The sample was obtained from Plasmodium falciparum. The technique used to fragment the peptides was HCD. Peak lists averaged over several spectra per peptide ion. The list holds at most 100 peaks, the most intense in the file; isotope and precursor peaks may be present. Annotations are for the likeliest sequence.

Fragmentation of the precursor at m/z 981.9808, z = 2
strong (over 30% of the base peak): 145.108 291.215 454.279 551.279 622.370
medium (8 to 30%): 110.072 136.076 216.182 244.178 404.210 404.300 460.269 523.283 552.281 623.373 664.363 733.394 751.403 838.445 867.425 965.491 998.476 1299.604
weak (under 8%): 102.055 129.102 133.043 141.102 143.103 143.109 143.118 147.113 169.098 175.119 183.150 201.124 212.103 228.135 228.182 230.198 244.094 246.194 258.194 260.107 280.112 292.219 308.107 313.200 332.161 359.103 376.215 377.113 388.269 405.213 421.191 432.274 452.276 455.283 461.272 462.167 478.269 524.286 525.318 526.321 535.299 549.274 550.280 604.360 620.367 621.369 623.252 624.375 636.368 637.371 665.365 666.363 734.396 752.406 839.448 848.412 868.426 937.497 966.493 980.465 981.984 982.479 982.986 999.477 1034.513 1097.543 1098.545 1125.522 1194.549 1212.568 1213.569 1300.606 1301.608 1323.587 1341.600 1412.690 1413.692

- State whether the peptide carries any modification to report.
  Yes. The peptide carries the following: an iTRAQ 4-plex tag on the N-terminus, carbamidomethylation on C2, carbamidomethylation on C8 and an iTRAQ 4-plex tag on K14.

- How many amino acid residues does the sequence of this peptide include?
  Number of residues: 14.

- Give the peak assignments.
  y1 (291.215), y2 (454.279), y3 (525.318), y4 (622.370), y6 (838.445), y7 (998.476), y8 (1097.543), y8++ (549.274), y10 (1299.604), y11 (1412.690), b1 (244.178), b2 (404.210), b3 (551.279), b4 (664.363), b7 (965.491), b8 (1125.522), b10 (1341.600), y4-H2O (604.360), b6-H2O (848.412), b9-H2O (1194.549), b10-H2O (1323.587), a1 (216.182), a2 (376.215), a3 (523.283), a4 (636.368), a7 (937.497), prec++ (981.984), int(PA-CO) (141.102), int(PA) (169.098), int(LS) (201.124), int(VC[Carbamidomethyl]) (260.107), int(C[Carbamidomethyl]F-CO) (280.112), int(C[Carbamidomethyl]F) (308.107), int(PAY) (332.161), int(C[Carbamidomethyl]SE-H2O) (359.103), int(C[Carbamidomethyl]SE) (377.113), int(C[Carbamidomethyl]FL) (421.191), int(SDVC[Carbamidomethyl]) (462.167), imm E (102.055), imm C(cam) (133.043), imm Y (136.076), intact tag (145.108), y1 M+1 (292.219), b2 M+1 (405.213), y2 M+1 (455.283), a3 M+1 (524.286), y3 M+1 (526.321), b3 M+1 (552.281), y4 M+1 (623.373), y4 M+2 (624.375), a4 M+1 (637.371), b4 M+1 (665.365), b4 M+2 (666.363), y6 M+1 (839.448), b7 M+1 (966.493), prec++ M+1 (982.479), prec++ M+2 (982.986), y7 M+1 (999.477), y8 M+1 (1098.545), y10 M+1 (1300.606), y10 M+2 (1301.608), y11 M+1 (1413.692)

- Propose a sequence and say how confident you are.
  [iTRAQ4plex]-VC[Carbamidomethyl]FLSDVC[Carbamidomethyl]SEPAYK[iTRAQ4plex]
Est. probability: 99%

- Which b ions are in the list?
  b1, b2, b3, b4, b7, b8 and b10.

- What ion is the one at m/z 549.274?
  Ion: y8++. m/z: 549.274. Corresponds to the last 8 residues (VCSEPAYK), charge 2+.

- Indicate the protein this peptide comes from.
  Small ribosomal subunit protein eS12 (RPS12, O97249), residues 56 to 69.